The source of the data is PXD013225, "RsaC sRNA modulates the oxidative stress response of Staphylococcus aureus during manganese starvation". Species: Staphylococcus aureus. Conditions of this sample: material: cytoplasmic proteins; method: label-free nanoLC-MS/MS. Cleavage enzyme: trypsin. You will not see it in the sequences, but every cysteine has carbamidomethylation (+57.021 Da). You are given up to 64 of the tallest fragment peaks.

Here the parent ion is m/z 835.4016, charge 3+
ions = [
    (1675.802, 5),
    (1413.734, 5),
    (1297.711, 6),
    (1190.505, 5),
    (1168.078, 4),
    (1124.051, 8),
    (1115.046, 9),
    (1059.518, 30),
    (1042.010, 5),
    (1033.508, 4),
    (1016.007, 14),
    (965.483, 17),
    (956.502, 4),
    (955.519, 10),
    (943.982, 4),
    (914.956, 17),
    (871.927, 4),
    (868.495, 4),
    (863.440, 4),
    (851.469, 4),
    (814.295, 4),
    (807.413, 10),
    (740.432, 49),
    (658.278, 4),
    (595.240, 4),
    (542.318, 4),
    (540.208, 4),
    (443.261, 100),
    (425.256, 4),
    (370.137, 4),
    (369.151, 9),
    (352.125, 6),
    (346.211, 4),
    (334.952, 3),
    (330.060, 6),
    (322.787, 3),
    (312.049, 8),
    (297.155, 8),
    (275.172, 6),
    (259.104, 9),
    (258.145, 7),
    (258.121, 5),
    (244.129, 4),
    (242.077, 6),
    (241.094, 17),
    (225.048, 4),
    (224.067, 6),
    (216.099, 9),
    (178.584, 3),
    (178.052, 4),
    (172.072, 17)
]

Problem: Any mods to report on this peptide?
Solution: Modifications to report: none.

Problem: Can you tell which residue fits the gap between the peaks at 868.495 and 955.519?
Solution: The peaks are 87.024 apart, matching serine (S) with residue mass 87.032.

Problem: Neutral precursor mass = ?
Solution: 2503.183 Da, found by subtracting 1.00728 from the m/z and multiplying the difference by 3.

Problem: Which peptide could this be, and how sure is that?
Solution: NGSQSTTSQSNDVDKSQPSIPAQK
Confidence: 99%

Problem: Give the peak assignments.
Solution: 443.26 = y4 | 740.43 = y7 | 1059.52 = y20++ | 965.48 = y18++ | 914.96 = y17++ | 241.09 = b3-H2O | 172.07 = b2 | 1016.01 = y19++ | 807.41 = y15++ | 955.52 = y9 | 259.10 = b3 | 216.10 = int(SQ) | 1115.05 = y21-NH3++ | 369.15 = b4-H2O | 297.16 = int(PAQ) | 258.15 = y2-NH3 | 1297.71 = y12 | 275.17 = y2 | 242.08 = b3-NH3 | 868.50 = y8 | 851.47 = y8-NH3 | 542.32 = y10++ | 244.13 = int(DK) | 658.28 = b7-H2O | 370.14 = b4-NH3 | 346.21 = y3